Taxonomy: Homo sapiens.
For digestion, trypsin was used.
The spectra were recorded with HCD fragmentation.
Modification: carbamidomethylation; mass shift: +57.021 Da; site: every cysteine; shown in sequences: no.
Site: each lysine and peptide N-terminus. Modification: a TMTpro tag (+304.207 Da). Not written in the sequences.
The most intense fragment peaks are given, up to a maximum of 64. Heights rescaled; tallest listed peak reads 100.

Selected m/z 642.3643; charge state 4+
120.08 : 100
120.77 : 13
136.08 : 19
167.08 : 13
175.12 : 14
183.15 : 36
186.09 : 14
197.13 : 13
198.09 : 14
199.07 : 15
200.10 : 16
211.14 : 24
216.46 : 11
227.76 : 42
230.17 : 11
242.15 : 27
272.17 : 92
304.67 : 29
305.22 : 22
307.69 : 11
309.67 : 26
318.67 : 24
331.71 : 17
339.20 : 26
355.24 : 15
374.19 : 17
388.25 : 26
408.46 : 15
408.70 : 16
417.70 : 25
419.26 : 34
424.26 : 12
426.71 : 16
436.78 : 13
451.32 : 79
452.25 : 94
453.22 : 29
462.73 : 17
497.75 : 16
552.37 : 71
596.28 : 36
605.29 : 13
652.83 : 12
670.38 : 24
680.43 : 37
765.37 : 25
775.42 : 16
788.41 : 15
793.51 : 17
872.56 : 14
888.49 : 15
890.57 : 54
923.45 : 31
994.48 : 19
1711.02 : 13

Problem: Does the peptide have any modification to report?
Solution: Yes, list oxidation on M1.

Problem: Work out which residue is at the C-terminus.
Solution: Lysine, i.e. K.

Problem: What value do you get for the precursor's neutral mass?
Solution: The neutral mass is 2565.428 Da, from (m/z − 1.00728) × 4.

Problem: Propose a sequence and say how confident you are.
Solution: M(+15.99)PSESAAQSLAVALPLQTK [99%]

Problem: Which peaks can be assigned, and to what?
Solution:
242.15  int AVA
305.22  cleaved tag
331.71  y3-H2O++
339.20  int PLQ
355.24  int LAVA
388.25  y4-H2O++
424.26  a1
436.78  y5-H2O++
451.32  y1
452.25  b1
552.37  y2
680.43  y3
765.37  b4
793.51  y4
872.56  y5-H2O
890.57  y5
923.45  b6
994.48  b7